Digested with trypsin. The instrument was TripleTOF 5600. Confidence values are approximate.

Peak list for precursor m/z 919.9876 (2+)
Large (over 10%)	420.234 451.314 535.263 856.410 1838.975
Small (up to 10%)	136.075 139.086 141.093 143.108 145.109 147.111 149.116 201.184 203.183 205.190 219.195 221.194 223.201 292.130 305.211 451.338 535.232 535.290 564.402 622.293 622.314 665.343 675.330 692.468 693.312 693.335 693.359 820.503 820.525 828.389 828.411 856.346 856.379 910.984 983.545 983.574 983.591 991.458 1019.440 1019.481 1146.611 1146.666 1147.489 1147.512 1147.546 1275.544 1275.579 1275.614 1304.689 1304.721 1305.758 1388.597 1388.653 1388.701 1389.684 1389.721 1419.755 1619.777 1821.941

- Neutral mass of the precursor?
  Multiplying (m/z − 1.00728) by 2 gives a neutral mass of 1837.961 Da.

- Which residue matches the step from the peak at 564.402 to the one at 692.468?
  gap=128.066; residue=glutamine (Q); residue mass=128.059

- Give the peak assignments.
  451.314 is y1, 564.402 is y2, 692.468 is y3, 820.525 is y4, 983.591 is y5, 1146.666 is y6, 1304.721 is y8, 1419.755 is y9, 420.234 is b1, 535.263 is b2, 622.293 is b3, 693.335 is b4, 856.410 is b5, 1019.481 is b6, 1147.512 is b7, 1275.579 is b8, 1388.653 is b9, 675.330 is b4-H2O, 665.343 is a4, 910.984 is parent-H2O++, 1838.975 is parent, 136.075 is Y immonium, 305.211 is whole tag

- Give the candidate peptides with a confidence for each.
  (+304.21)-DDSAYYQQIK(+304.21)
Confidence: confident

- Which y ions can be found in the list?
  y1, y2, y3, y4, y5, y6, y8 and y9.